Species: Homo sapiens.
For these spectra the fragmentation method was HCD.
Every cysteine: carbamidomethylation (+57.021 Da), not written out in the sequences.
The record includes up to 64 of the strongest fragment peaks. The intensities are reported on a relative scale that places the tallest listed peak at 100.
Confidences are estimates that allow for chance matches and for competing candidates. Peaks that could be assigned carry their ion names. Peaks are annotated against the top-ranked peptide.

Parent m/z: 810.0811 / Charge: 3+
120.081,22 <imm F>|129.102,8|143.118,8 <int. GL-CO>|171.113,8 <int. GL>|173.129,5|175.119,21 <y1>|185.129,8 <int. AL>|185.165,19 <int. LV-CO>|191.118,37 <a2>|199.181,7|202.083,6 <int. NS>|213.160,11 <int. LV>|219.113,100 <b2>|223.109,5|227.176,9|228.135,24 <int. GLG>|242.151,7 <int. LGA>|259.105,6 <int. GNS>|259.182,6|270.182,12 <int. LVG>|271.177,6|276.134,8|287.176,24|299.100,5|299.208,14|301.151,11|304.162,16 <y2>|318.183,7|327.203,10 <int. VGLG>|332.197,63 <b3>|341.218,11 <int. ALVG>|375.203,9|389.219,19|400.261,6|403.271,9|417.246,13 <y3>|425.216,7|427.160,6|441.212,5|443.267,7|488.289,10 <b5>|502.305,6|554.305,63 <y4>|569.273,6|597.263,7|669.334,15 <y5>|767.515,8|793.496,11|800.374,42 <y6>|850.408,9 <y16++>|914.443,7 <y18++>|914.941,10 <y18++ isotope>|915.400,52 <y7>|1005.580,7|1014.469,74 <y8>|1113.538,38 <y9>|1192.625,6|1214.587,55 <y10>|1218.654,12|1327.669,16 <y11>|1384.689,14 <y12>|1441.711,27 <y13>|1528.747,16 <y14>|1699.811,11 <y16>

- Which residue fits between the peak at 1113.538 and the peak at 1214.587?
  The gap equals 101.049 and corresponds to threonine (T), which has a residue mass of 101.048.

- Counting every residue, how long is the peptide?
  Number of residues: 24.

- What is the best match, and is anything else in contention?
  FALVGLGAGNSGGLTVVDMDHIER [99%]

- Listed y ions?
  y1, y2, y3, y4, y5, y6, y7, y8, y9, y10, y11, y12, y13, y14, y16 and y18.